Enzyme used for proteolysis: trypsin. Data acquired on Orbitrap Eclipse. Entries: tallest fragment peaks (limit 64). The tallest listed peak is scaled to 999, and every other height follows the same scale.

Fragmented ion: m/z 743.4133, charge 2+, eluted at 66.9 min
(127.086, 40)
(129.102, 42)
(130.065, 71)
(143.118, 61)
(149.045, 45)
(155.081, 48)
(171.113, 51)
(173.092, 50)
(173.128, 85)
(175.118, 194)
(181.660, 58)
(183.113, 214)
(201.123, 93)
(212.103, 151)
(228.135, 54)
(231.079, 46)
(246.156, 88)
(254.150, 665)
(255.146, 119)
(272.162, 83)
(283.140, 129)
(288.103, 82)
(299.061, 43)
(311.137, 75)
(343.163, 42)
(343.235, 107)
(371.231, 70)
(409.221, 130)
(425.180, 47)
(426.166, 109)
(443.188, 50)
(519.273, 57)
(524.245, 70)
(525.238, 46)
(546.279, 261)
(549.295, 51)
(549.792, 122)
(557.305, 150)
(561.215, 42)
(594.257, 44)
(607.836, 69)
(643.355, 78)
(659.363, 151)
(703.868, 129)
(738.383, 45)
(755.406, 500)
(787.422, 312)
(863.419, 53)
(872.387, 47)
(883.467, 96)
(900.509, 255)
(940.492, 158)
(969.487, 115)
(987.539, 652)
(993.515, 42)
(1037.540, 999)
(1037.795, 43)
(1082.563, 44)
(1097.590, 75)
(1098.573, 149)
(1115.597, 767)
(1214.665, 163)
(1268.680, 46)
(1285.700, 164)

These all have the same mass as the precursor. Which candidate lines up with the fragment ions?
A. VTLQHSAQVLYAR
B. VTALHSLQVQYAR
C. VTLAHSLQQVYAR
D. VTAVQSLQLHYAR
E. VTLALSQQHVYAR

Option D, VTAVQSLQLHYAR.

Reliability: 99%
Ions assigned:
175.118 → y1
246.156 → y2
409.221 → y3
546.279 → y4
659.363 → y5
787.422 → y6
900.509 → y7
987.539 → y8
1115.597 → y9
1214.665 → y10
607.836 → y10(2+)
1285.700 → y11
643.355 → y11(2+)
201.123 → b2
272.162 → b3
371.231 → b4
1097.590 → y9-H2O
1098.573 → y9-NH3
549.295 → y9-H2O(2+)
549.792 → y9-NH3(2+)
1268.680 → y11-NH3
183.113 → b2-H2O
254.150 → b3-H2O
173.128 → a2
343.235 → a4
143.118 → internal AV-CO
155.081 → internal TA-H2O
171.113 → internal AV
173.092 → internal TA
228.135 → internal VQ
Probably co-isolated: QAQDVSWGM[+15.9949]TAPGGAPTPVADR, charge 3, m/z 743.35; its peaks: b4 443.188, y5 557.305, y7 755.406, b8 872.387, y9 883.467, y10 940.492, y11 1037.540